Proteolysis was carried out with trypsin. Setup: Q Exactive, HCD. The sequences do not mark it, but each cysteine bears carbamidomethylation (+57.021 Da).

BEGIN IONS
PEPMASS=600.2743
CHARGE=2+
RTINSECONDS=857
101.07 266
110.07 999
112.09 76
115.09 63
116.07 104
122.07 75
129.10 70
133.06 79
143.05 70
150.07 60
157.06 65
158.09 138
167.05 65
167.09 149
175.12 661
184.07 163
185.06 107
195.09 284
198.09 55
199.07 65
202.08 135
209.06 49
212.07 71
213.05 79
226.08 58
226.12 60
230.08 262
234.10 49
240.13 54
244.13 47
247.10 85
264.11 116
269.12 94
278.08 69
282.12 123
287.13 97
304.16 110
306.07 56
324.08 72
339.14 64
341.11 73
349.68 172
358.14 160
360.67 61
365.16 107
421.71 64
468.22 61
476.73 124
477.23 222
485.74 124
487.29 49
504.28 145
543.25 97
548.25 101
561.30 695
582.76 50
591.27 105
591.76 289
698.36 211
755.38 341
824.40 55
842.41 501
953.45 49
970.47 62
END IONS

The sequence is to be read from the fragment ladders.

The precursor, m/z 600.2743 with charge state 2+, has neutral mass 1198.534 Da.

y series, C-terminal end first, starting from the mass of water plus a proton (19.018):
y1 175.12: +156.10 = R
y2 304.16: +129.04 = E
y4 504.28: +200.12 = possibly L/I + S, or T + V (order not shown)
y5 561.30: +57.02 = G
y6 698.36: +137.06 = H
y7 755.38: +57.02 = G
y8 842.41: +87.03 = S
y9 970.47: +128.06 = Q
Subtract the last y ion from the whole peptide (MH+): 229.07 = possibly D + N (order not shown)

Beginning at a proton (1.007), read the b ions from the N-terminus:
b2 230.08: +229.07 = possibly D + N (order not shown)
b3 358.14: +128.06 = Q

The steps fix [gap 229.07]QSGHG[gap 200.12]ER, where a mass stands for residues that they leave open.

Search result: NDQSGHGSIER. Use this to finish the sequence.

ND accounts for the 229.07 gap (calc. 229.070).
SI accounts for the 200.12 gap (calc. 200.116).
The whole peptide comes to 1198.533 Da, against 1198.534 measured.

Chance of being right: 99%
Assignments: 175.12 is y1+; 304.16 is y2+; 504.28 is y4+; 561.30 is y5+; 698.36 is y6+; 349.68 is y6++; 755.38 is y7+; 842.41 is y8+; 421.71 is y8++; 970.47 is y9+; 485.74 is y9++; 543.25 is y10++; 230.08 is b2+; 358.14 is b3+; 158.09 is y1-NH3+; 287.13 is y2-NH3+; 824.40 is y8-H2O+; 953.45 is y9-NH3+; 476.73 is y9-H2O++; 477.23 is y9-NH3++; 212.07 is b2-H2O+; 213.05 is b2-NH3+; 341.11 is b3-NH3+; 202.08 is a2+; 591.27 is p-H2O++; 591.76 is p-NH3++; 167.09 is int GH-CO; 195.09 is int GH; 264.11 is int SGH-H2O; 282.12 is int SGH; 339.14 is int SGHG; 101.07 is imm. Q; 110.07 is imm. H; 112.09 is imm. R-NH3